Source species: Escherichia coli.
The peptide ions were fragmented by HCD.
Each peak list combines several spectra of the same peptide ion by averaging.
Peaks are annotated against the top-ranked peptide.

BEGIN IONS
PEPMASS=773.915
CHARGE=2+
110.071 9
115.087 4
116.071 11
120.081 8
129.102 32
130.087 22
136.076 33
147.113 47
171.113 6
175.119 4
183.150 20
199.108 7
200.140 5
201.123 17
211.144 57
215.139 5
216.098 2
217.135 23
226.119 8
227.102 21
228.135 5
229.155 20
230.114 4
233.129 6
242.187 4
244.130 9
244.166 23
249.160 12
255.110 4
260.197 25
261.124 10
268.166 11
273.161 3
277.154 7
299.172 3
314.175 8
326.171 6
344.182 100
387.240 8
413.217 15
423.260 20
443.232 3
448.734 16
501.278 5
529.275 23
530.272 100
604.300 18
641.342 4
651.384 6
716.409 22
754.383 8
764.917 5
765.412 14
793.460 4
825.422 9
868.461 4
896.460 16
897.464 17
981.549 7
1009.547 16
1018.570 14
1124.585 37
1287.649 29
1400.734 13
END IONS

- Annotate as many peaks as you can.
  129.102 (y1-18), 130.087 (y1-17), 136.076 (imm(Y)), 147.113 (y1), 242.187 (y2-18), 255.110 (b2-17), 260.197 (y2), 268.166 (int. GLP), 413.217 (b8(2+)), 423.260 (y3), 448.734 (b9(2+)), 501.278 (y9-17(2+)), 529.275 (b5), 651.384 (y5), 716.409 (y13(2+)), 754.383 (b7), 764.917 (p-18(2+)), 765.412 (p-17(2+)), 793.460 (y7), 825.422 (b8), 868.461 (a9), 896.460 (b9), 897.464 (b9 iso1), 981.549 (a10), 1009.547 (b10), 1018.570 (y9), 1124.585 (b11), 1287.649 (b12), 1400.734 (b13)

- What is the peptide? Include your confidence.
  DRSGLPQAALN(+0.98)YIK - firm

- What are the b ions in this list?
  b5, b7, b8, b9, b10, b11, b12 and b13.

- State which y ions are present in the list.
  y1, y2, y3, y5, y7, y9 and y13.

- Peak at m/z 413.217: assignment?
  That's b8(2+) at m/z 413.217, in other words the first 8 residues (DRSGLPQA), charge 2+.